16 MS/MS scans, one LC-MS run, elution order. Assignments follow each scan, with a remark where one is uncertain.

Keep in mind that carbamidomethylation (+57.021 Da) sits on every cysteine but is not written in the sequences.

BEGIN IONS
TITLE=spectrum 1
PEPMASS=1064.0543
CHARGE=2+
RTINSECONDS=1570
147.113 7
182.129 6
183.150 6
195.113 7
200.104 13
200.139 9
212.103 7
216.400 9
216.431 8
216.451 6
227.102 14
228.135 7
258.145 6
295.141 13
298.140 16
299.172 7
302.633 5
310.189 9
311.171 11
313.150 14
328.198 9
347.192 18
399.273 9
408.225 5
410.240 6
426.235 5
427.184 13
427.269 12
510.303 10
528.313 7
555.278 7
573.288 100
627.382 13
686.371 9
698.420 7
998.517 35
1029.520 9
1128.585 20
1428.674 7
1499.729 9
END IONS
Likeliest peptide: KAQVTVASEDVPNTLPEAEK via the M+1 peak
How sure: 99%
Lower-ranked matches: n/a
Modifications: none
Backbone bonds with an ion: 12 of 19
Taxon: Echinococcus multilocularis
Marked peaks:
* 147.113 = y1
* 347.192 = y3
* 573.288 = y5
* 686.371 = y6
* 998.517 = y9
* 1428.674 = y13
* 1499.729 = y14
* 200.139 = b2
* 328.198 = b3
* 427.269 = b4
* 528.313 = b5
* 627.382 = b6
* 698.420 = b7
* 1029.520 = b10
* 1128.585 = b11
* 258.145 = y2-H2O
* 555.278 = y5-H2O
* 182.129 = b2-H2O
* 310.189 = b3-H2O
* 311.171 = b3-NH3
* 410.240 = b4-NH3
* 510.303 = b5-H2O
* 399.273 = a4
* 200.104 = internal-AQ
* 212.103 = internal-PN
* 227.102 = internal-PE
* 228.135 = internal-QV
* 295.141 = internal-PNT-H2O
* 298.140 = internal-PEA
* 299.172 = internal-AQV
* 313.150 = internal-PNT
* 426.235 = internal-PNTL
* 427.184 = internal-PEAE

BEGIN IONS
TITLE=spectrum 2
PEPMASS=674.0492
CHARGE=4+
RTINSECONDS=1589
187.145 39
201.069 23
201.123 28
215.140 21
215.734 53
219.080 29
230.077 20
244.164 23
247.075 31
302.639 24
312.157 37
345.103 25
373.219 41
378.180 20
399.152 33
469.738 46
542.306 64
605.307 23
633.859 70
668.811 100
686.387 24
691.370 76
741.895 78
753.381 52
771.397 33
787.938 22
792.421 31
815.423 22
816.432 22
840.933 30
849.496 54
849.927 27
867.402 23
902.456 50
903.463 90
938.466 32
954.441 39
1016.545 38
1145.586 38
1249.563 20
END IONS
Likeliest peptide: SM[Oxidation]HSCESCNTTDNFRPPLPVGNR via the M+1 peak
How sure: 85%
Lower-ranked matches: n/a
Modifications: oxidation on M2
Backbone bonds with an ion: 6 of 22
Taxon: Echinococcus multilocularis
Marked peaks:
* 542.306 = y5
* 849.496 = y8
* 633.859 = y11^2
* 691.370 = y12^2
* 741.895 = y13^2
* 792.421 = y14^2
* 840.933 = y15-NH3^2

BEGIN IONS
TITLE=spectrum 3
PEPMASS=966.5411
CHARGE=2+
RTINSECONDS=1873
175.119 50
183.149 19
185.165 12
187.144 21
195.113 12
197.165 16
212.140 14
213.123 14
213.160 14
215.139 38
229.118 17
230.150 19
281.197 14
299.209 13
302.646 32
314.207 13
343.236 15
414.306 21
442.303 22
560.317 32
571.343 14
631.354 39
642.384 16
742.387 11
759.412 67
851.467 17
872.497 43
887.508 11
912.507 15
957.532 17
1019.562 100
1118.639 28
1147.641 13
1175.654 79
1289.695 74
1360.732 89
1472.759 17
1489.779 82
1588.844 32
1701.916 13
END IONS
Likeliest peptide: KTLVEANGVFIQAGSQIR via the M+1 peak
How sure: 99%
Lower-ranked matches: n/a
Modifications: none
Backbone bonds with an ion: 13 of 17
Marked peaks:
* 175.119 = y1
* 560.317 = y5
* 631.354 = y6
* 759.412 = y7
* 872.497 = y8
* 1019.562 = y9
* 1118.639 = y10
* 1175.654 = y11
* 1289.695 = y12
* 1360.732 = y13
* 1489.779 = y14
* 1588.844 = y15
* 1701.916 = y16
* 851.467 = y16^2
* 230.150 = b2
* 343.236 = b3
* 442.303 = b4
* 571.343 = b5
* 642.384 = b6
* 912.507 = b9
* 742.387 = y7-NH3
* 1472.759 = y14-NH3
* 212.140 = b2-H2O
* 213.123 = b2-NH3
* 414.306 = a4
* 957.532 = precursor-NH3^2
* 185.165 = internal-LV-CO
* 187.144 = internal-TL-CO
* 213.160 = internal-LV
* 215.139 = internal-TL
* 229.118 = internal-VE
* 314.207 = internal-TLV

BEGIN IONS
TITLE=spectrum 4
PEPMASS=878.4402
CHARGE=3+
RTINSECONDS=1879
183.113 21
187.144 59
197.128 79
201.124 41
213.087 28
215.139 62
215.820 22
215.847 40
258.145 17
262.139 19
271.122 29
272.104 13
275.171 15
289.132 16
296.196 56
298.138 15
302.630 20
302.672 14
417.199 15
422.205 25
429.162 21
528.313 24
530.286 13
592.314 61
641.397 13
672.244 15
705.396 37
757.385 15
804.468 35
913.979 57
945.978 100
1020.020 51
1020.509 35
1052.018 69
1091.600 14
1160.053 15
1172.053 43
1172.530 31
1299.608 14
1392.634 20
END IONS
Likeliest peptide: ITVTDPDPTDDQDKSTVVIGLM[Oxidation]QK via the M+1 peak
How sure: 90%
Lower-ranked matches: n/a
Modifications: oxidation on M22
Backbone bonds with an ion: 9 of 23
Taxon: Echinococcus multilocularis
Marked peaks:
* 275.171 = y2
* 422.205 = y3
* 592.314 = y5
* 705.396 = y6
* 804.468 = y7
* 945.978 = y17^2
* 1052.018 = y19^2
* 1160.053 = y21^2
* 215.139 = b2
* 530.286 = b5
* 258.145 = y2-NH3
* 528.313 = y5-CH4SO
* 641.397 = y6-CH4SO
* 913.979 = y17-CH4SO^2
* 1020.020 = y19-CH4SO^2
* 197.128 = b2-H2O
* 296.196 = b3-H2O
* 187.144 = a2
* 183.113 = internal-TV-H2O
* 201.124 = internal-TV
* 213.087 = internal-DP
* 417.199 = internal-TVTD
* 429.162 = internal-TDPD
* 672.244 = internal-PTDDQD

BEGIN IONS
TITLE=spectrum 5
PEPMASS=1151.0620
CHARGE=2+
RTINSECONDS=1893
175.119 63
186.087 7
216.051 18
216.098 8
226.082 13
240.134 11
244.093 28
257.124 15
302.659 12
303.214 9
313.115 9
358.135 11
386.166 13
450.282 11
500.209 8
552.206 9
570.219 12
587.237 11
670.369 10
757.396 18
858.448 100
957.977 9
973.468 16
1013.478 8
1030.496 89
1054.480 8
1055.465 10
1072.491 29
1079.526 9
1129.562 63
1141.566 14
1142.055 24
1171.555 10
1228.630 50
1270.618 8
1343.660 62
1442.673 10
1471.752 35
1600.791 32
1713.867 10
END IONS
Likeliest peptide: AANENSLEKDVVGDTSGYFKR via the M+1 peak
How sure: 99%
Lower-ranked matches: n/a
Modifications: none
Backbone bonds with an ion: 18 of 20
Taxon: Echinococcus multilocularis
Marked peaks:
* 175.119 = y1
* 303.214 = y2
* 450.282 = y3
* 670.369 = y5
* 757.396 = y6
* 858.448 = y7
* 973.468 = y8
* 1030.496 = y9
* 1129.562 = y10
* 1228.630 = y11
* 1343.660 = y12
* 1471.752 = y13
* 1600.791 = y14
* 1713.867 = y15
* 957.977 = y17^2
* 1079.526 = y19^2
* 257.124 = b3
* 386.166 = b4
* 500.209 = b5
* 587.237 = b6
* 1072.491 = b10
* 1171.555 = b11
* 1270.618 = b12
* 1442.673 = b14
* 1013.478 = y9-NH3
* 570.219 = b6-NH3
* 1054.480 = b10-H2O
* 1055.465 = b10-NH3
* 1141.566 = precursor-H2O^2
* 1142.055 = precursor-NH3^2
* 186.087 = internal-AN
* 216.098 = internal-NE-CO
* 226.082 = internal-NE-H2O
* 244.093 = internal-NE
* 358.135 = internal-NEN

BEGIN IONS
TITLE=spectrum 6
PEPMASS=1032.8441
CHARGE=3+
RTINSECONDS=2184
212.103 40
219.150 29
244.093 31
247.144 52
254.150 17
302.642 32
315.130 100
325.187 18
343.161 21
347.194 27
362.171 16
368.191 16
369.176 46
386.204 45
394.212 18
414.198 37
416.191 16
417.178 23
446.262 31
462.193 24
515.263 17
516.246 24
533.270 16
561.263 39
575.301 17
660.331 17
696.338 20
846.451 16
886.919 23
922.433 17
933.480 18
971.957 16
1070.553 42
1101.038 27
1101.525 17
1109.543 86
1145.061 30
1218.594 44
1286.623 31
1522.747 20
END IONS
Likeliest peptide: AGADVFVFAPNIQQDHVTDHSTGLEVAEK via the M+1 peak
How sure: 99%
Lower-ranked matches: n/a
Modifications: none
Backbone bonds with an ion: 14 of 28
Taxon: Echinococcus multilocularis
Marked peaks:
* 347.194 = y3
* 446.262 = y4
* 575.301 = y5
* 846.451 = y8
* 933.480 = y9
* 1070.553 = y10
* 1286.623 = y12
* 1522.747 = y14
* 1109.543 = y20^2
* 1145.061 = y21^2
* 1218.594 = y22^2
* 315.130 = b4
* 414.198 = b5
* 561.263 = b6
* 660.331 = b7
* 1101.038 = y20-NH3^2
* 386.204 = a5
* 533.270 = a6
* 212.103 = internal-PN
* 219.150 = internal-VF-CO
* 244.093 = internal-QD
* 247.144 = internal-VF
* 325.187 = internal-PNI
* 343.161 = internal-GADV
* 362.171 = internal-DVF
* 394.212 = internal-FVF

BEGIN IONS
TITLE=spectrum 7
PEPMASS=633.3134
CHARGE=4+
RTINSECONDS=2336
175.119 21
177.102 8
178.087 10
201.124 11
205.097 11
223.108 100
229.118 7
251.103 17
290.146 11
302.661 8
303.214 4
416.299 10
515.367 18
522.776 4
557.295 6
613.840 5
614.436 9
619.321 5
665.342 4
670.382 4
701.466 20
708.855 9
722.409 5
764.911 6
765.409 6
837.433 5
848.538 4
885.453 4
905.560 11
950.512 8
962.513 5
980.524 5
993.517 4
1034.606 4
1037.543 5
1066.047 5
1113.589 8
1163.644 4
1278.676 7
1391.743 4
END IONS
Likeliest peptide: SYFGSSLQ[Deamidated]EHLDEEGFSVVLKR via the M+2 peak
How sure: 80%
Lower-ranked matches: SYFGSSLQEHLDEEGFSVVLKR via the M+3 peak (prob. 10%)
The extra dalton could be deamidation or an isotope peak.
Taxon: Echinococcus multilocularis
Marked peaks under the best match:
* 175.119 = y1
* 303.214 = y2
* 416.299 = y3
* 515.367 = y4
* 614.436 = y5
* 701.466 = y6
* 848.538 = y7
* 905.560 = y8
* 1034.606 = y9
* 1163.644 = y10
* 1278.676 = y11
* 1391.743 = y12
* 764.911 = y13^2
* 1066.047 = y19^2
* 251.103 = b2
* 223.108 = a2
* 177.102 = internal-FG-CO
* 201.124 = internal-SL
* 205.097 = internal-FG
* 229.118 = internal-LD
* 765.409 = y13^2 13C

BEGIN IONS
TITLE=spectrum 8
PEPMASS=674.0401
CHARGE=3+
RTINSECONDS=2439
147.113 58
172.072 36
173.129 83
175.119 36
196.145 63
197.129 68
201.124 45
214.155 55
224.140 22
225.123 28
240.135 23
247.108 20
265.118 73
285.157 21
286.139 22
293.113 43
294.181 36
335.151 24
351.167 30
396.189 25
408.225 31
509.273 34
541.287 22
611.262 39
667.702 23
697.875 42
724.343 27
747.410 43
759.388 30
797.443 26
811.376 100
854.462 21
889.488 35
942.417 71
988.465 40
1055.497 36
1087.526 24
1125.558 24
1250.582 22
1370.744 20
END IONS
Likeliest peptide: QLGNLVLRPFGLSTDNFK via the M+1 peak
How sure: 90%
Lower-ranked matches: n/a
Modifications: none
Backbone bonds with an ion: 7 of 17
Taxon: Echinococcus multilocularis
Marked peaks:
* 147.113 = y1
* 294.181 = y2
* 408.225 = y3
* 1125.558 = y10
* 697.875 = y12^2
* 747.410 = y13^2
* 889.488 = y16^2
* 224.140 = b2-H2O
* 225.123 = b2-NH3
* 396.189 = b4-NH3
* 509.273 = b5-NH3
* 797.443 = b15-H2O^2
* 854.462 = b16-H2O^2
* 214.155 = a2
* 667.702 = precursor-H2O^3
* 285.157 = internal-LGN

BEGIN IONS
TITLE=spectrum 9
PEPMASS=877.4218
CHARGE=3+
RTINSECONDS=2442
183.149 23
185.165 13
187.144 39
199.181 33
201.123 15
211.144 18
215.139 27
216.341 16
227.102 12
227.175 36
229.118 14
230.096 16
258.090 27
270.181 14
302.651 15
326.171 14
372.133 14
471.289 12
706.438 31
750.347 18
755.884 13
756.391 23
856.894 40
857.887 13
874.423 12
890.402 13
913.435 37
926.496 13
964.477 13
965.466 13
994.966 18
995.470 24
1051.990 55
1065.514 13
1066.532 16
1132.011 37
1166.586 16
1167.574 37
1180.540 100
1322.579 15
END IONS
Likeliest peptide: GLVPCNYISFRPNPWYMQACR via the M+1 peak
How sure: 90%
Lower-ranked matches: n/a
Modifications: only the fixed ones
Backbone bonds with an ion: 7 of 20
Taxon: Echinococcus multilocularis
Marked peaks:
* 1322.579 = y10
* 856.894 = y13^2
* 913.435 = y14^2
* 994.966 = y15^2
* 1051.990 = y16^2
* 1132.011 = y17^2
* 1180.540 = y18^2
* 270.181 = b3
* 372.133 = internal-PCN
* 995.470 = y15^2 13C

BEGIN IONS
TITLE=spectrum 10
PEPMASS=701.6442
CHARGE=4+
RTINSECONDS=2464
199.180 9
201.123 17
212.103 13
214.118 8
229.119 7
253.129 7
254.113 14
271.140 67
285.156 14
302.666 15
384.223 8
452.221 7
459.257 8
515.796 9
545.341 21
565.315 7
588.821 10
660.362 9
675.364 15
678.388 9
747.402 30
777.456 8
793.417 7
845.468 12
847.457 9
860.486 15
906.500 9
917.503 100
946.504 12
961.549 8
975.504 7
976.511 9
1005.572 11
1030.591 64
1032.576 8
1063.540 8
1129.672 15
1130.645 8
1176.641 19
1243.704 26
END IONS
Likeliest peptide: NGVLINSHLVEVNGINVLGLSDEKIR via the M+1 peak
How sure: 85%
Lower-ranked matches: n/a
Modifications: none
Backbone bonds with an ion: 11 of 25
Taxon: Echinococcus multilocularis
Marked peaks:
* 545.341 = y4
* 660.362 = y5
* 747.402 = y6
* 860.486 = y7
* 917.503 = y8
* 459.257 = y8^2
* 1030.591 = y9
* 515.796 = y9^2
* 1129.672 = y10
* 1243.704 = y11
* 271.140 = b3
* 384.223 = b4
* 1176.641 = b11
* 588.821 = b11^2
* 253.129 = b3-H2O
* 254.113 = b3-NH3
* 201.123 = internal-LS
* 214.118 = internal-VN
* 229.119 = internal-VE
* 285.156 = internal-NGI

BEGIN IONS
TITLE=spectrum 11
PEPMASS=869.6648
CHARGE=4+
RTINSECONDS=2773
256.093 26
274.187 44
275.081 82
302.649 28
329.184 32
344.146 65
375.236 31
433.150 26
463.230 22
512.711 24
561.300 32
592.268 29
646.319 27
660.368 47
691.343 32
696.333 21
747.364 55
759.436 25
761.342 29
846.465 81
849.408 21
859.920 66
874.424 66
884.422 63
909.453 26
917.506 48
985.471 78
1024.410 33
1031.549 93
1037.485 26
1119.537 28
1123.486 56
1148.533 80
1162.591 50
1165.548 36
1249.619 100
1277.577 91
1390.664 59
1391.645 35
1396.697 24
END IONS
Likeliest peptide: NCGTPIHDEVLGTDFVTNLLEYTHTNEEVR via the M+2 peak
How sure: 99%
Lower-ranked matches: n/a
Modifications: only the fixed ones
Backbone bonds with an ion: 15 of 29
Taxon: Echinococcus multilocularis
Marked peaks:
* 274.187 = y2
* 646.319 = y5
* 747.364 = y6
* 884.422 = y7
* 985.471 = y8
* 1148.533 = y9
* 1277.577 = y10
* 1390.664 = y11
* 859.920 = y14^2
* 909.453 = y15^2
* 1119.537 = y19^2
* 275.081 = b2
* 433.150 = b4
* 1024.410 = b9
* 512.711 = b9^2
* 1123.486 = b10
* 329.184 = internal-TNL
* 344.146 = internal-DEV
* 463.230 = internal-PIHD
* 691.343 = internal-PIHDEV

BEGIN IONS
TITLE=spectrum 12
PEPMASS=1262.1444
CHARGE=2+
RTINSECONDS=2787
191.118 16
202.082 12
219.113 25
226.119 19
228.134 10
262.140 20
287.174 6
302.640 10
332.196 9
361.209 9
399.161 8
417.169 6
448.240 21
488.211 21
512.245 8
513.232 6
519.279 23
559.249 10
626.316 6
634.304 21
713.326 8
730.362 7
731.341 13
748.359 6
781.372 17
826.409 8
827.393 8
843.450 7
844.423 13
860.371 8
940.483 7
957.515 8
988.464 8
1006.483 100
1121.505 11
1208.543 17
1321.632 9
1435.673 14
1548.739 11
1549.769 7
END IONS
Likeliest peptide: AFLNSNTLLLNLSDPQFDASVDK via the M+1 peak
How sure: 99%
Lower-ranked matches: n/a
Modifications: none
Backbone bonds with an ion: 15 of 22
Taxon: Echinococcus multilocularis
Marked peaks:
* 262.140 = y2
* 361.209 = y3
* 448.240 = y4
* 519.279 = y5
* 634.304 = y6
* 781.372 = y7
* 1006.483 = y9
* 1121.505 = y10
* 1208.543 = y11
* 1321.632 = y12
* 1435.673 = y13
* 1548.739 = y14
* 219.113 = b2
* 332.196 = b3
* 748.359 = b7
* 988.464 = y9-H2O
* 730.362 = b7-H2O
* 731.341 = b7-NH3
* 843.450 = b8-H2O
* 844.423 = b8-NH3
* 957.515 = b9-NH3
* 191.118 = a2
* 202.082 = internal-NS
* 226.119 = internal-PQ
* 228.134 = internal-LN
* 488.211 = internal-DPQF
* 559.249 = internal-PQFDA

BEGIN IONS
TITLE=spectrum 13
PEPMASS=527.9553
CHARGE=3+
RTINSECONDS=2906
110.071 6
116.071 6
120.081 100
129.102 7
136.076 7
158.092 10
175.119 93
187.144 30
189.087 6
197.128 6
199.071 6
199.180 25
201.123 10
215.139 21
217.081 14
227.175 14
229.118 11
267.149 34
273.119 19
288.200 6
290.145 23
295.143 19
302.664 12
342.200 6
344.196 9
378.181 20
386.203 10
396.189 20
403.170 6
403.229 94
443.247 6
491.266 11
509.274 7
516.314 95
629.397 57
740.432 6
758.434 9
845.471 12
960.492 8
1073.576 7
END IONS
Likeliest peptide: FFTLLDSELLLDR
How sure: 99%
Lower-ranked matches: n/a
Modifications: none
Backbone bonds with an ion: 11 of 12
Taxon: Echinococcus multilocularis
Marked peaks:
* 175.119 = y1
* 290.145 = y2
* 403.229 = y3
* 516.314 = y4
* 629.397 = y5
* 758.434 = y6
* 845.471 = y7
* 960.492 = y8
* 1073.576 = y9
* 295.143 = b2
* 396.189 = b3
* 509.274 = b4
* 158.092 = y1-NH3
* 273.119 = y2-NH3
* 386.203 = y3-NH3
* 740.432 = y6-H2O
* 378.181 = b3-H2O
* 491.266 = b4-H2O
* 267.149 = a2
* 187.144 = internal-TL-CO
* 189.087 = internal-SE-CO
* 197.128 = internal-TL-H2O
* 199.071 = internal-SE-H2O
* 199.180 = internal-LL-CO
* 201.123 = internal-LD-CO
* 215.139 = internal-TL
* 217.081 = internal-SE
* 227.175 = internal-LL
* 229.118 = internal-LD
* 342.200 = internal-LLD
* 443.247 = internal-TLLD
* 120.081 = imm. F

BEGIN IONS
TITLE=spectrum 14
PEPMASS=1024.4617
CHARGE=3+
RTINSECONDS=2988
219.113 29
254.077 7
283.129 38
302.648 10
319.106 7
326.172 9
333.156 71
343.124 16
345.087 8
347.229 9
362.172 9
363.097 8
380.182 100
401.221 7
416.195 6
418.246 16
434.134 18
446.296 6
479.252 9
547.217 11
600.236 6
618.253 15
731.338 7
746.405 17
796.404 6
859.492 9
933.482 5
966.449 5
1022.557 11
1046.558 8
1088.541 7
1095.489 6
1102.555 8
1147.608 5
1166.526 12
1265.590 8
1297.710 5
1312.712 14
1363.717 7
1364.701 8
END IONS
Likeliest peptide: DSCALALDMADYVASNDRFQFAEVPTY via the M+2 peak
How sure: 90%
Lower-ranked matches: n/a
Modifications: only the fixed ones
Backbone bonds with an ion: 8 of 26
Taxon: Echinococcus multilocularis
Marked peaks:
* 283.129 = y2
* 380.182 = y3
* 479.252 = y4
* 363.097 = b3
* 434.134 = b4
* 547.217 = b5
* 618.253 = b6
* 731.338 = b7
* 362.172 = y3-H2O
* 345.087 = b3-H2O
* 219.113 = internal-FA
* 319.106 = internal-SCA
* 326.172 = internal-EVP
* 416.195 = internal-CALA

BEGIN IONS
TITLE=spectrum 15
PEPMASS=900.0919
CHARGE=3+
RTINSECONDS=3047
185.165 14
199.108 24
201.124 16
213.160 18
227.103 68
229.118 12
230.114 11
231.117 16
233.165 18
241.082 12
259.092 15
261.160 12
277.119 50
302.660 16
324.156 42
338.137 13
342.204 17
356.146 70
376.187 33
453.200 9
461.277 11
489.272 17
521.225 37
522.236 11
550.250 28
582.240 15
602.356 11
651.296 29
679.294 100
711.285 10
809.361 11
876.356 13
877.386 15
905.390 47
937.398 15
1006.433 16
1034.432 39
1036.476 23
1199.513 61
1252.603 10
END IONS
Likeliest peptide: FLDILYATEEGFVPPEPEEPEEF via the M+1 peak
How sure: 90%
Lower-ranked matches: n/a
Modifications: none
Backbone bonds with an ion: 8 of 22
Taxon: Echinococcus multilocularis
Marked peaks:
* 521.225 = y4
* 876.356 = y7
* 1199.513 = y10
* 261.160 = b2
* 376.187 = b3
* 489.272 = b4
* 602.356 = b5
* 1252.603 = b11
* 277.119 = y2-H2O
* 233.165 = a2
* 461.277 = a4
* 324.156 = internal-PPE
* 338.137 = internal-EPE-H2O
* 342.204 = internal-LDI
* 356.146 = internal-EPE
* 453.200 = internal-PEPE
* 550.250 = internal-PPEPE
* 582.240 = internal-PEPEE
* 679.294 = internal-PPEPEE
* 711.285 = internal-PEEPEE

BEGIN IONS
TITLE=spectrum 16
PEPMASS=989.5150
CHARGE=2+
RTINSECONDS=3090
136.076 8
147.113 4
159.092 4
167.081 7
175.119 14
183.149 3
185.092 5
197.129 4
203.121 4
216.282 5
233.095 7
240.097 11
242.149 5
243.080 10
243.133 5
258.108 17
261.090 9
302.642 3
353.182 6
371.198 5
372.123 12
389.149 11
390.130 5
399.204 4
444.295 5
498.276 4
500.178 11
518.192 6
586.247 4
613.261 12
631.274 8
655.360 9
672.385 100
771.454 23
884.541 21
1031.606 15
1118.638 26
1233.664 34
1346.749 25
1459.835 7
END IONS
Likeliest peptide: EMEQLLDSFLVPMGLVR via the M+1 peak
How sure: 99%
Lower-ranked matches: n/a
Modifications: none
Backbone bonds with an ion: 12 of 16
Taxon: Echinococcus multilocularis
Marked peaks:
* 175.119 = y1
* 444.295 = y4
* 672.385 = y6
* 771.454 = y7
* 884.541 = y8
* 1031.606 = y9
* 1118.638 = y10
* 1233.664 = y11
* 1346.749 = y12
* 1459.835 = y13
* 261.090 = b2
* 390.130 = b3
* 518.192 = b4
* 631.274 = b5
* 655.360 = y6-NH3
* 243.080 = b2-H2O
* 372.123 = b3-H2O
* 500.178 = b4-H2O
* 613.261 = b5-H2O
* 233.095 = a2
* 197.129 = internal-VP
* 240.097 = internal-EQ-H2O
* 242.149 = internal-QL
* 258.108 = internal-EQ
* 389.149 = internal-MEQ
* 399.204 = internal-PMGL
* 498.276 = internal-PMGLV

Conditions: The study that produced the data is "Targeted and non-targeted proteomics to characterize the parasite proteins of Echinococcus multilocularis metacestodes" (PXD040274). Source species: Echinococcus multilocularis. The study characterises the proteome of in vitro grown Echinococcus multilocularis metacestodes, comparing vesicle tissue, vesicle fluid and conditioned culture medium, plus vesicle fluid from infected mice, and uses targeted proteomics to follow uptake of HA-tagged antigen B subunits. Experimental condition: material: metacestode vesicle tissue; method: nanoLC C18, Q Exactive, data-dependent label-free. Proteins were digested with trypsin. Fragmentation: HCD.